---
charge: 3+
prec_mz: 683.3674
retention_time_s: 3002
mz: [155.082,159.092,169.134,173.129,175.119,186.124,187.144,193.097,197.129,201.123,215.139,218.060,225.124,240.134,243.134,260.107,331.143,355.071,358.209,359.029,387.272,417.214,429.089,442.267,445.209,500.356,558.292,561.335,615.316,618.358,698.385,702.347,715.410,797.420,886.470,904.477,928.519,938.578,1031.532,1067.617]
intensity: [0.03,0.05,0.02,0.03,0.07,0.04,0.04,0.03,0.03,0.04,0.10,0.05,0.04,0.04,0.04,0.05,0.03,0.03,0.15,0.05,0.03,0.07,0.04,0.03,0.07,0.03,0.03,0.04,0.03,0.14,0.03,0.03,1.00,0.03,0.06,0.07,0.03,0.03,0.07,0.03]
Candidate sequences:
1. ELGYLGSLAICNVPGSSLVR - 90%
Mods: none
Formula: C90H150N24O28S
Monoisotopic mass: 2047.0772 Da
Precursor mass error: +1.5 ppm
Explained intensity: 80%
Bonds covered: 9 of 19
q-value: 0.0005
Neutral mass: 2047.080 Da
Annotation: int. PG at 155.08 | int. VP-CO at 169.13 | int. SL-CO at 173.13 | y1 at 175.12 | int. VP at 197.13 | int. SL at 201.12 | a2 at 215.14 | int. CN at 218.06 | b2-H2O at 225.12 | b2 at 243.13 | int. ICN at 331.14 | y7++ at 358.21 | y3 at 387.27 | b4-H2O at 445.21 | b5-H2O at 558.29 | y5 at 561.34 | b6-H2O at 615.32 | y6 at 618.36 | y7-NH3 at 698.39 | b7-H2O at 702.35 | y7 at 715.41 | b9-H2O at 886.47 | b9 at 904.48 | y9 at 928.52 | y10 at 1031.53

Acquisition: Cleavage enzyme: trypsin. The instrument was Q Exactive HF, and the fragmentation method was HCD.